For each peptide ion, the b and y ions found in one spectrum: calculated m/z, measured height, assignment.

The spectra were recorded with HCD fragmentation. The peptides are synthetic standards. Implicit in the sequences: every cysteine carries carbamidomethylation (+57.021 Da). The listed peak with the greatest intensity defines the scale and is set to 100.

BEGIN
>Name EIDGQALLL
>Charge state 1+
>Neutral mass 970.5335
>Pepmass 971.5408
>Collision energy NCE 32
m/z, intensidade, atribuição
243.1339, 21, b_2
245.1860, 6, y_2
358.1609, 10, b_3
415.1823, 5, b_4
543.2409, 23, b_5
614.2780, 100, b_6
727.3621, 36, b_7
729.4141, 2, y_7
840.4462, 6, b_8
END

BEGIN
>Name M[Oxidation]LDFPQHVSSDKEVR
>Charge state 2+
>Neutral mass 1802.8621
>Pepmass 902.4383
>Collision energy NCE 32
m/z, intensidade, atribuição
175.1190, 23, y_1
261.1267, 37, b_2
274.1874, 32, y_2
376.1537, 42, b_3
523.2221, 10, b_4
528.7753, 18, y_9^2
531.3250, 37, y_4
620.2748, 7, b_5
641.3309, 85, y_11^2
646.3519, 5, y_5
714.8651, 78, y_12^2
733.3839, 12, y_6
772.3786, 18, y_13^2
820.4159, 67, y_7
828.9207, 8, y_14^2
885.3923, 13, b_7
919.4843, 40, y_8
984.4608, 8, b_8
1056.5432, 45, y_9
1184.6018, 18, y_10
1281.6545, 100, y_11
1428.7230, 7, y_12
1543.7500, 13, y_13
END

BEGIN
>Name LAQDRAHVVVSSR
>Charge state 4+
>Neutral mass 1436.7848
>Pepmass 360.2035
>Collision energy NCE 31
m/z, intensidade, atribuição
175.1190, 32, y_1
185.1284, 6, b_2
224.6293, 2, y_4^2
262.1510, 8, y_2
349.1830, 45, y_3
396.7092, 27, b_7^2
418.5618, 2, y_11^3
442.2408, 12, y_12^3
446.2434, 6, b_8^2
448.2514, 100, y_4
495.7776, 2, b_9^2
505.7963, 3, y_9^2
547.3198, 78, y_5
563.3098, 15, y_10^2
627.3391, 11, y_11^2
646.3882, 16, y_6
655.3522, 6, b_6
792.4111, 12, b_7
END

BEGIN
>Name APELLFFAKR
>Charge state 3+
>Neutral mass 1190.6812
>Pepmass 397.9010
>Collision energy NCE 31
m/z, intensidade, atribuição
169.0972, 14, b_2
175.1190, 31, y_1
187.6292, 7, y_3^2
261.1634, 25, y_4^2
298.1397, 6, b_3
303.2139, 20, y_2
334.6976, 29, y_5^2
374.2510, 41, y_3
391.2396, 28, y_6^2
411.2238, 5, b_4
447.7816, 28, y_7^2
512.3029, 29, y_8^2
521.3195, 100, y_4
524.3079, 3, b_5
560.8293, 12, y_9^2
668.3879, 91, y_5
671.3763, 1, b_6
781.4719, 47, y_6
894.5560, 19, y_7
1023.5986, 10, y_8
END

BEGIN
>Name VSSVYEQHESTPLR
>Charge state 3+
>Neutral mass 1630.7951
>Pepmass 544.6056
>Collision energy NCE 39
m/z, intensidade, atribuição
175.1190, 45, y_1
187.1077, 51, b_2
274.1397, 16, b_3
288.2030, 3, y_2
385.2558, 48, y_3
420.2221, 43, y_7^2
484.2514, 4, y_8^2
486.3035, 18, y_4
548.7727, 14, y_9^2
573.3355, 84, y_5
630.3044, 50, y_10^2
665.3141, 1, b_6
679.8386, 10, y_11^2
702.3781, 100, y_6
723.3546, 8, y_12^2
766.8706, 9, y_13^2
839.4370, 91, y_7
967.4955, 44, y_8
1096.5382, 35, y_9
1259.6014, 28, y_10
1358.6699, 2, y_11
END